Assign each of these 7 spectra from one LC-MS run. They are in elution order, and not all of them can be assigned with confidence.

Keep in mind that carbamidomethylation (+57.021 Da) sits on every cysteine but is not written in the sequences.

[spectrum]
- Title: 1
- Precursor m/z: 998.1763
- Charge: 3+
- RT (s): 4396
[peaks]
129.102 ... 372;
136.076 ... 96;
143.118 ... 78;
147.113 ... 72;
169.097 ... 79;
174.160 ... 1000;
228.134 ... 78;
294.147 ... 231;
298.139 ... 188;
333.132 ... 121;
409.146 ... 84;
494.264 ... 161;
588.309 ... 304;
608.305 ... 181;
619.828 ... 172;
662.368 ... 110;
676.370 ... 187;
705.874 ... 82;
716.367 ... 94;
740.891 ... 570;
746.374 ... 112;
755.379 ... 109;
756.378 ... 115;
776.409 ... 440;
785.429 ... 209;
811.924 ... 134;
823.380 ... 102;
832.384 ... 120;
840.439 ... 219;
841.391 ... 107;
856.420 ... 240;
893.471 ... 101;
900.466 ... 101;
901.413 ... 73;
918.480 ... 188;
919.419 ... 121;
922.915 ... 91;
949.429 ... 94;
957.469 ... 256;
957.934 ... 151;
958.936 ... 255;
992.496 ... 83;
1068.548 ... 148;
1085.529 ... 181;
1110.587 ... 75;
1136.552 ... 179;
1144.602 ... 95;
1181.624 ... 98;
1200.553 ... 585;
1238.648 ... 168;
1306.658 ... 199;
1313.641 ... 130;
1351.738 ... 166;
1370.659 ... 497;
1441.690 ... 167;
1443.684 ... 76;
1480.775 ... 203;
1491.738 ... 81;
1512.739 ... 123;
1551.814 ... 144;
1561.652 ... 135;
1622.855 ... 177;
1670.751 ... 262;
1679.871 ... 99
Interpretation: APEALFRPADLGLEAAGIDQTTFNSIM[+15.9949]K
Chance of being right: 99%
Runners-up: none close
Precursor error: +2.0 ppm; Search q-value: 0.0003; Residues whose order the peaks leave open: A1-P2, A4-R7, P8-D10, S25-I26
Fragment assignments: y1-H2O = 129.102, y1 = 147.113, b2 = 169.097, y2 = 294.147, b3 = 298.139, y4 = 494.264, y5 = 608.305, b12^2 = 619.828, b13^2 = 676.370, b14^2 = 740.891, y6 = 755.379, b15^2 = 776.409, b7 = 785.429, b16^2 = 811.924, b17^2 = 840.439, y7 = 856.420, y8-CH4SO = 893.471, y8 = 957.469, p-NH3^3 = 992.496, b10 = 1068.548, y9 = 1085.529, y10-CH4SO = 1136.552, b11 = 1181.624, y10 = 1200.553, b12 = 1238.648, y12-CH4SO = 1306.658, y11 = 1313.641, b13 = 1351.738, y12 = 1370.659, y13 = 1441.690, b14 = 1480.775, y14 = 1512.739, b15 = 1551.814, b16 = 1622.855, b17 = 1679.871

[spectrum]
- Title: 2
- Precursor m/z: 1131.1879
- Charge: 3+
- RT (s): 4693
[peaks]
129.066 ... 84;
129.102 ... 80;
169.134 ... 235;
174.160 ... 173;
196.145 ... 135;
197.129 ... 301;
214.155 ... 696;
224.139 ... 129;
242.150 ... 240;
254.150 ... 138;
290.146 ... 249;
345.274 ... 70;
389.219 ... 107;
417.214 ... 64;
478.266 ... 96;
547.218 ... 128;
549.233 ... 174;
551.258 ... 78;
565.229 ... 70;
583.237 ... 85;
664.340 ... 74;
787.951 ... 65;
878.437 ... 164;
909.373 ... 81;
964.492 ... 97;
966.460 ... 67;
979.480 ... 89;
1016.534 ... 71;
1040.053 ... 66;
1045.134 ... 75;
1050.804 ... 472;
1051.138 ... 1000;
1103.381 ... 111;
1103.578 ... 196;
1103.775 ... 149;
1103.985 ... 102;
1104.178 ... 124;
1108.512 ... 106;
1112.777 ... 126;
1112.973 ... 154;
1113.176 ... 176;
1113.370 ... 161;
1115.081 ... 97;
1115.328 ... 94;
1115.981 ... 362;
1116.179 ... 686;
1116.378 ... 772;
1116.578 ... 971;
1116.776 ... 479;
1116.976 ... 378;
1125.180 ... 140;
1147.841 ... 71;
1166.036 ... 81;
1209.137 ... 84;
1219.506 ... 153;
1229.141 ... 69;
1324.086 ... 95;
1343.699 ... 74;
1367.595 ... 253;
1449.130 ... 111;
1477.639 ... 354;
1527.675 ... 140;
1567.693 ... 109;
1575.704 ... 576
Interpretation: QIPVGYSSNDDEEIRVAIADYFSCGSLDDR
Chance of being right: 90%
Runners-up: none close
Precursor error: +3.2 ppm; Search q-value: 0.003; Residues whose order the peaks leave open: Q1-I2, P3-V4, S8-D10, I14-D20, Y21-F22, S23-D28, D29-R30
Fragment assignments: a2 = 214.155, b2-H2O = 224.139, b2 = 242.150, internal PVG = 254.150, y2 = 290.146, internal PVGY = 417.214, b5-NH3 = 478.266, y8 = 909.373, y17^2 = 979.480, y28^3 = 1050.804, y28^3 iso1 = 1051.138, y19^2 = 1108.512, p-H2O^3 = 1125.180, y20^2 = 1166.036, y10 = 1219.506, y23^2 = 1324.086, y24^2 = 1367.595, y25^2 = 1449.130, y26^2 = 1477.639, y28^2 = 1575.704

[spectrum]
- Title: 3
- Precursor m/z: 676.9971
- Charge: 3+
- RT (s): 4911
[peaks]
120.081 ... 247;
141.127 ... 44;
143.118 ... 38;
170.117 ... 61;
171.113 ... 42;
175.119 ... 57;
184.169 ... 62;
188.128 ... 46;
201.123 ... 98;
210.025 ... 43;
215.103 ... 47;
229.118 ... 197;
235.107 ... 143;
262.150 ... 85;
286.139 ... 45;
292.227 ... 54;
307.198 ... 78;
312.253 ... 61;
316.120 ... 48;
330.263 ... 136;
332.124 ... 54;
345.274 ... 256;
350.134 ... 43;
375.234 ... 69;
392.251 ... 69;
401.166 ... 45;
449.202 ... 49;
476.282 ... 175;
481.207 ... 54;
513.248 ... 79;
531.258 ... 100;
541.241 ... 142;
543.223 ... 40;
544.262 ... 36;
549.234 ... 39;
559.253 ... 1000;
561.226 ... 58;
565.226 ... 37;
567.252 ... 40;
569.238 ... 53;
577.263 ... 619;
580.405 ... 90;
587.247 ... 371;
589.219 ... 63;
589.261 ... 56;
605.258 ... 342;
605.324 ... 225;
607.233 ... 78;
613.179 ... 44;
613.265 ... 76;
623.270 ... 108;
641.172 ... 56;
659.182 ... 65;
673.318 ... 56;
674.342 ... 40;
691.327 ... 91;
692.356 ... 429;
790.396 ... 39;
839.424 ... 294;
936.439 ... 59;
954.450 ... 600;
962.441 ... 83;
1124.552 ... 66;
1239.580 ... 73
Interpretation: VEIDSFVDGIDFSETLSR
Chance of being right: 99%
Runners-up: none close
Precursor error: +0.3 ppm; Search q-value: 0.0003; Residues whose order the peaks leave open: V1-E2, I3-S5
Fragment assignments: F immonium = 120.081, y1 = 175.119, a2 = 201.123, b2 = 229.118, y2 = 262.150, internal DGI = 286.139, internal DSF-H2O = 332.124, internal DSF = 350.134, y3 = 375.234, internal DGID = 401.166, internal DSFV = 449.202, y4 = 476.282, b5 = 544.262, y5 = 605.324, b6-H2O = 673.318, y6-H2O = 674.342, b6 = 691.327, y6 = 692.356, b7 = 790.396, y7 = 839.424, y8-H2O = 936.439, y8 = 954.450, b9 = 962.441, y10 = 1124.552, y11 = 1239.580

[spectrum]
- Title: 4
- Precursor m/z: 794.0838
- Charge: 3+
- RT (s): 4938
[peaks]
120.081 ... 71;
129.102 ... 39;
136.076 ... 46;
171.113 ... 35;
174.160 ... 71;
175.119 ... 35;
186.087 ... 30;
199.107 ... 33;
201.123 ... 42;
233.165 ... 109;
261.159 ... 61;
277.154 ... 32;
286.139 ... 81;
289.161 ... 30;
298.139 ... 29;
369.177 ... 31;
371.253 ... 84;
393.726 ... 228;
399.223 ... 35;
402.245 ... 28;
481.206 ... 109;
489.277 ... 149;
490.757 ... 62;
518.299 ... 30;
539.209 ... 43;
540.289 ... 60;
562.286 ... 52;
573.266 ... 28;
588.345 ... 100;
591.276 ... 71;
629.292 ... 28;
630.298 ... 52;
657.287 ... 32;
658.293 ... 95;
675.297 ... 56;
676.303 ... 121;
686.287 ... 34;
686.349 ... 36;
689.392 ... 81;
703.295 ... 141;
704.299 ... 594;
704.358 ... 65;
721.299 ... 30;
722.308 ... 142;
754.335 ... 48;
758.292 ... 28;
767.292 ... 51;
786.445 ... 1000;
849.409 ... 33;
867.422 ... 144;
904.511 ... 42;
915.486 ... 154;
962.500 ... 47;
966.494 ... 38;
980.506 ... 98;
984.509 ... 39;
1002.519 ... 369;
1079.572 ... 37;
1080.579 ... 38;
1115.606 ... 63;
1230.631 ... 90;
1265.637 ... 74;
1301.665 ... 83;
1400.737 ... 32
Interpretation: IFSDAGIYIVADLSEPTVSINR
Chance of being right: 99%
Runners-up: none close
Precursor error: -1.1 ppm; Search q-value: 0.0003; Residues whose order the peaks leave open: I1-F2, S3-G6
Fragment assignments: F immonium = 120.081, Y immonium = 136.076, internal GI = 171.113, y1 = 175.119, internal PT = 199.107, internal LS = 201.123, a2 = 233.165, b2 = 261.159, internal IY = 277.154, internal VAD = 286.139, y2 = 289.161, y7^2 = 393.726, internal IVAD = 399.223, y3 = 402.245, y4 = 489.277, b6-H2O = 573.266, y5 = 588.345, b6 = 591.276, b7-H2O = 686.349, y6 = 689.392, b7 = 704.358, y7 = 786.445, b8-H2O = 849.409, b8 = 867.422, y8 = 915.486, b9-H2O = 962.500, b9 = 980.506, y9-H2O = 984.509, y9 = 1002.519, b10 = 1079.572, b10 iso1 = 1080.579, y10 = 1115.606, y11 = 1230.631, b12 = 1265.637, y12 = 1301.665, y13 = 1400.737

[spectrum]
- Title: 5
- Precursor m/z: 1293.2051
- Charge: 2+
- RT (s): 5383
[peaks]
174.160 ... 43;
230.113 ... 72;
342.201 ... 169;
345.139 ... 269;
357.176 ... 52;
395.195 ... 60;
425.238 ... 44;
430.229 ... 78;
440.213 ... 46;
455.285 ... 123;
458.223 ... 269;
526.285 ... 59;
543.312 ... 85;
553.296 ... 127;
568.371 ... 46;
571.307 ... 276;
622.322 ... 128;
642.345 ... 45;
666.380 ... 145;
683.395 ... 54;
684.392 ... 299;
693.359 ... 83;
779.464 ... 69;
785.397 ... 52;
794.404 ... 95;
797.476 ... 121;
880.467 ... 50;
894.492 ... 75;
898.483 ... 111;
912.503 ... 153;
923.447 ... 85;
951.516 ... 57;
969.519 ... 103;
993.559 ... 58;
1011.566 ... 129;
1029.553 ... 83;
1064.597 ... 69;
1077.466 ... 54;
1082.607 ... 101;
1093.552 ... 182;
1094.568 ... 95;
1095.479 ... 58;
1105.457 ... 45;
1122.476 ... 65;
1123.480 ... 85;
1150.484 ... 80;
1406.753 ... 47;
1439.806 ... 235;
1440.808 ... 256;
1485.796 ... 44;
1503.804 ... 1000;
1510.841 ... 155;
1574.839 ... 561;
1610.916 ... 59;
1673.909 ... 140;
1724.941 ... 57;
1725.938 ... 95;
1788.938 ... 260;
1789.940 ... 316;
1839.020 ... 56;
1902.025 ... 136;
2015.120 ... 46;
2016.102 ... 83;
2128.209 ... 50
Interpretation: TQDLLLLDVAPLSLGIETAGGIM[+15.9949]TK
Chance of being right: 50%
Runners-up: TQDILLLDVAPLSLGIETAGGIM[+15.9949]TK (confidence 50%)
Fragment assignments (best match): b2 = 230.113, internal DLL = 342.201, b3 = 345.139, internal QDL = 357.176, y3 = 395.195, a4 = 430.229, b4-H2O = 440.213, internal DLLL = 455.285, b4 = 458.223, a5 = 543.312, b5-H2O = 553.296, b5 = 571.307, y6 = 622.322, b6-H2O = 666.380, b6 = 684.392, y7 = 693.359, b7-H2O = 779.464, y8 = 794.404, b7 = 797.476, b8-H2O = 894.492, b8 = 912.503, y9 = 923.447, y19^2 = 951.516, b9-H2O = 993.559, b9 = 1011.566, y11-CH4SO = 1029.553, y21^2 = 1064.597, b10 = 1082.607, y11 = 1093.552, y14 = 1406.753, y15-CH4SO = 1439.806, y15-CH4SO iso1 = 1440.808, y15-H2O = 1485.796, y15 = 1503.804, y16-CH4SO = 1510.841, y16 = 1574.839, y17 = 1673.909, y18-CH4SO = 1724.941, y18-CH4SO iso1 = 1725.938, y18 = 1788.938, y18 iso1 = 1789.940, y19 = 1902.025, y20 = 2015.120

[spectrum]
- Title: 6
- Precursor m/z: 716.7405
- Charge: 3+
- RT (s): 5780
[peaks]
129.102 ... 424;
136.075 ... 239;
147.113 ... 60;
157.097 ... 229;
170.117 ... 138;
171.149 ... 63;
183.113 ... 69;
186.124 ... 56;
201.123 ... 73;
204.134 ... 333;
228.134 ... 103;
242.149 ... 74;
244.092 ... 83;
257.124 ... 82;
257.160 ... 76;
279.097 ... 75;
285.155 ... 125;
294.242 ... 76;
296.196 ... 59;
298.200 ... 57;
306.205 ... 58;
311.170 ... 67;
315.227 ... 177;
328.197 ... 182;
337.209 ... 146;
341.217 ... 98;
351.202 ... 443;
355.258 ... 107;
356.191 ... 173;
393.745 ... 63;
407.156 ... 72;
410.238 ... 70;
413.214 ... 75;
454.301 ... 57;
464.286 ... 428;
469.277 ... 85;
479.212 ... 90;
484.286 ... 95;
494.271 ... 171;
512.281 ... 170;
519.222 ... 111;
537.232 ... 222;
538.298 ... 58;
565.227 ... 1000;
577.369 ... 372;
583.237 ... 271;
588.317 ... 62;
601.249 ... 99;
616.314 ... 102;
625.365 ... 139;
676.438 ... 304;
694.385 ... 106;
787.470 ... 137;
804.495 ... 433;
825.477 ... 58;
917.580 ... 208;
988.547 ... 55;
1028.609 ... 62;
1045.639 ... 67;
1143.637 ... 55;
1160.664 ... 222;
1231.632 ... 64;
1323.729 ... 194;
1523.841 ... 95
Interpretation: GVAGAGVISLYDQLQVILFGK
Chance of being right: 99%
Runners-up: none close
Precursor error: +0.3 ppm; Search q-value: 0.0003; Residues whose order the peaks leave open: G1-V2, S9-L10
Fragment assignments: a2 = 129.102, Y immonium = 136.075, y1 = 147.113, b2 = 157.097, internal IS-H2O = 183.113, y2-H2O = 186.124, internal IS = 201.123, y2 = 204.134, b3 = 228.134, internal QL = 242.149, internal DQ = 244.092, internal AGAG = 257.124, a4 = 257.160, internal YD = 279.097, b4 = 285.155, a5 = 328.197, internal LQV = 341.217, y3 = 351.202, b5 = 356.191, internal YDQ = 407.156, b6 = 413.214, internal LQVI = 454.301, y4 = 464.286, internal QLQV = 469.277, internal SLYD = 479.212, a7 = 484.286, b7-H2O = 494.271, b7 = 512.281, y5 = 577.369, b8 = 625.365, y6 = 676.438, b9-H2O = 694.385, y7-NH3 = 787.470, y7 = 804.495, b10 = 825.477, y8 = 917.580, b11 = 988.547, y9-NH3 = 1028.609, y9 = 1045.639, y10-NH3 = 1143.637, y10 = 1160.664, b13 = 1231.632, y11 = 1323.729, y13 = 1523.841

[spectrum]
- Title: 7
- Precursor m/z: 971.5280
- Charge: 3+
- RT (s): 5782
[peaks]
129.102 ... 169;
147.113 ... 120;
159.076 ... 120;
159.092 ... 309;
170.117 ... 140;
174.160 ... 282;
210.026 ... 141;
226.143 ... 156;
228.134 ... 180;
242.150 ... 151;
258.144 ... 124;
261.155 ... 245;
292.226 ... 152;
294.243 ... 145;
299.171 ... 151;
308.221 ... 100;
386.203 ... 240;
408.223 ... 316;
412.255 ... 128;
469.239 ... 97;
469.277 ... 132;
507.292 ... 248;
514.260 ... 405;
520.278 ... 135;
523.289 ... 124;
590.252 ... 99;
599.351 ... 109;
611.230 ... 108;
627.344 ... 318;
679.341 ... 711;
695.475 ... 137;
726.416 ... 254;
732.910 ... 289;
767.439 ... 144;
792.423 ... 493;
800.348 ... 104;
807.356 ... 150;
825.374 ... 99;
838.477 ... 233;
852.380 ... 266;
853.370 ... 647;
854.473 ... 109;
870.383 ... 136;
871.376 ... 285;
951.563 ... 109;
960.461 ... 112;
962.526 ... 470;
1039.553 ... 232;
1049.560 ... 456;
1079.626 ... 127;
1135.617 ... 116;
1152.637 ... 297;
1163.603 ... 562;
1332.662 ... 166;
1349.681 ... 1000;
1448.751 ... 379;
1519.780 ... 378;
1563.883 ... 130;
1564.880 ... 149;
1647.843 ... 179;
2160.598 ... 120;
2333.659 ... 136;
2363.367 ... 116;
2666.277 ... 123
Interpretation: SAVQGAIVQGGALIQAVWNSGLLGDVFNK
Chance of being right: 99%
Runners-up: none close
Precursor error: +2.3 ppm; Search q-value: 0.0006; Residues whose order the peaks leave open: S1-A2, G5-A6, G10-A12, G21-L22, G24-D25
Fragment assignments: y1-H2O = 129.102, y1 = 147.113, b2 = 159.076, W immonium = 159.092, internal VQ = 228.134, internal IQ = 242.150, b3 = 258.144, y2 = 261.155, internal AVQ = 299.171, b4 = 386.203, y3 = 408.223, internal AIVQ = 412.255, y4 = 507.292, b6 = 514.260, a7 = 599.351, b7 = 627.344, y6 = 679.341, b8 = 726.416, y7 = 792.423, b9 = 854.473, y9 = 962.526, b12 = 1039.553, y10 = 1049.560, b13-NH3 = 1135.617, b13 = 1152.637, y11 = 1163.603, y12-NH3 = 1332.662, y12 = 1349.681, y13 = 1448.751, y14 = 1519.780, b17 = 1563.883, b17 iso1 = 1564.880, y15 = 1647.843

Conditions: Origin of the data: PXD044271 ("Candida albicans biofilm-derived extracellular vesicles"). Species of origin: Candida albicans. The sample: strain: SC5314; material: biofilm-derived extracellular vesicles; medium: RPMI 1640 with HEPES; time: 48 h biofilm growth. Protease used: trypsin. Mass spectrometer used: Q Exactive HF.